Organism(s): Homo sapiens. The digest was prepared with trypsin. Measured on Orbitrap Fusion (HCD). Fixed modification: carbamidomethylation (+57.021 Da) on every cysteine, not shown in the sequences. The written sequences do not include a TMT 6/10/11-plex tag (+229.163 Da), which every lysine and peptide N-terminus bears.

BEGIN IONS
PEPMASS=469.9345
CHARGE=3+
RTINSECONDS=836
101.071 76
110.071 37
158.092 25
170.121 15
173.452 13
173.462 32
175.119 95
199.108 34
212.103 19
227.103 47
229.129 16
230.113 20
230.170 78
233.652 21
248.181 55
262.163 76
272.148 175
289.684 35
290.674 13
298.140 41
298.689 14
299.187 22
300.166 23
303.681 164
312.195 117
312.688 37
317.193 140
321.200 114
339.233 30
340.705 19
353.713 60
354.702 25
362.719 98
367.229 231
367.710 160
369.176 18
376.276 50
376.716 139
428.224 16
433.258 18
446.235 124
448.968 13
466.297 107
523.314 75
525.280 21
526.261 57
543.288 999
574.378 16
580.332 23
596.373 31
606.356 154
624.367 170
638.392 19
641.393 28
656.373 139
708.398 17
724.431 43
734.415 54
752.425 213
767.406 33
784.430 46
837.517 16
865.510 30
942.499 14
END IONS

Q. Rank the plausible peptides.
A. HVGTQLPEAAR
Assignment confidence: almost certain

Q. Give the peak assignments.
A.
y1	175.119
y3	317.193
y4	446.235
y5	543.288
y5^2	272.148
y6	656.373
y7	784.430
y9	942.499
b1	367.229
b2	466.297
b2^2	233.652
b3	523.314
b3^2	262.163
b4	624.367
b4^2	312.688
b5	752.425
b5^2	376.716
b6	865.510
b6^2	433.258
y1-NH3	158.092
y2-NH3	229.129
y3-NH3	300.166
y4-H2O	428.224
y5-H2O	525.280
y5-NH3	526.261
y7-NH3	767.406
b4-H2O	606.356
b4-H2O^2	303.681
b5-H2O	734.415
b5-H2O^2	367.710
a1	339.233
a4	596.373
a5	724.431
a6	837.517
int PE-CO	199.108
int TQ-H2O	212.103
int PE	227.103
int TQ	230.113
int PEA	298.140
int PEAA	369.176
Q immonium	101.071
H immonium	110.071
intact tag	230.170